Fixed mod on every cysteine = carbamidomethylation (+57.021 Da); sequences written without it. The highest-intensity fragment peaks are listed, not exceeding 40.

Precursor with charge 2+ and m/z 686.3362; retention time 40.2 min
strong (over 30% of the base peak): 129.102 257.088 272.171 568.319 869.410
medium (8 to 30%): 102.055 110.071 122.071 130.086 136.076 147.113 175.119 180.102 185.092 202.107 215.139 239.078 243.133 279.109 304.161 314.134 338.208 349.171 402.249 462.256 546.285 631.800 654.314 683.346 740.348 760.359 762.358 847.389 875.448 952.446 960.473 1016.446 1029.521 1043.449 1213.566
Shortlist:
#1 ELIM(+15.99)GEDPAQPR - very strong, 99%
PTMs: oxidation on M4 | Molecular formula: C57H94N16O21S | Monoisotopic mass: 1370.6500 Da | Precursor error: +5.7 ppm | Explained intensity: 42% | Backbone bonds with an ion: 7 of 11 | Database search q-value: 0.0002 | From protein: Chromodomain-helicase-DNA-binding protein 3 (CHD3, Q12873) | Location: 685-696 | Organism: Homo sapiens | Order not fixed by the main ion series: E1-L2, G5-E6, P8-Q10
Interpreted peaks: a1 (102.055), y1 (175.119), a2 (215.139), b2 (243.133), y2 (272.171), b3-H2O (338.208), y5 (568.319), y6 (683.346), b7-CH4SO (740.348), y8 (869.410), y9-CH4SO (952.446), y9 (1016.446)

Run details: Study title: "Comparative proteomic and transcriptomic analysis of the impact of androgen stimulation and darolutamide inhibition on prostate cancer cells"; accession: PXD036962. Species sampled: Homo sapiens. Conditions of this sample: strain: VCaP; material: prostate cancer cell line. Digestion enzyme: trypsin. Precursors were fragmented using HCD; instrument: Q Exactive Plus.